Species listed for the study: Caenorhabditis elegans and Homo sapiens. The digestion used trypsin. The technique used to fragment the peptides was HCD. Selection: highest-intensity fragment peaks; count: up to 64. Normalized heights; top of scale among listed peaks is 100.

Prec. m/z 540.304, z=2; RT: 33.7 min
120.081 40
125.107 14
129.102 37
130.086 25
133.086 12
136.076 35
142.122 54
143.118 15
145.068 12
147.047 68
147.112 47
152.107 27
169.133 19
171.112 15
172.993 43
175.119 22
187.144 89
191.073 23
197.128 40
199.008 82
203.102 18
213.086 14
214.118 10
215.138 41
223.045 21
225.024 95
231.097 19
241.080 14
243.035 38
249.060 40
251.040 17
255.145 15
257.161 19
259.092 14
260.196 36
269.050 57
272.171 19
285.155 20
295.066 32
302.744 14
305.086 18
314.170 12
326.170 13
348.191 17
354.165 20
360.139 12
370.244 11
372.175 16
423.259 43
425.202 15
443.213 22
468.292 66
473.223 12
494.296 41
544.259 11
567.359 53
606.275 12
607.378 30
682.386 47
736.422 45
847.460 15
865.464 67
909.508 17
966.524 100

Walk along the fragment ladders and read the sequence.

The precursor at m/z 540.304 with charge 2+ has a neutral mass of 1078.593 Da.

The y-ion series, read from the C-terminus, with a start of 19.018 (water plus a proton):
y1 147.112: +128.094 = K
y2 260.196: +113.084 = L/I
y3 423.259: +163.063 = Y
y4 494.296: +71.037 = A
y5 607.378: +113.082 = L/I
y6 736.422: +129.044 = E
y7 865.464: +129.042 = E
Going from the last y ion to the whole peptide (MH+): 214.14 = a gap consistent with L/I + T

b ladder (N-terminus first), start = proton (1.007):
b2 215.138: +214.131 = a gap consistent with L/I + T
b4 473.223: +258.085 = perhaps E + E

Putting the steps together: [gap 214.131]EELAYLK. This is not a full sequence. I and L are not distinguished.

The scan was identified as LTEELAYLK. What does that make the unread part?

LT accounts for the 214.131 gap (calc. 214.132).
The peptide's calculated mass is 1078.591 Da.

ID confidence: confident
Fragment matches: 147.112 = y1+ | 260.196 = y2+ | 423.259 = y3+ | 494.296 = y4+ | 607.378 = y5+ | 736.422 = y6+ | 865.464 = y7+ | 215.138 = b2+ | 473.223 = b4+ | 129.102 = y1-H2O+ | 130.086 = y1-NH3+ | 847.460 = y7-H2O+ | 197.128 = b2-H2O+ | 326.170 = b3-H2O+ | 187.144 = a2+ | 314.170 = int ELA | 348.191 = int LAY | 354.165 = int EEL-H2O | 360.139 = int TEE | 372.175 = int EEL | 443.213 = int EELA | 136.076 = Imm-Y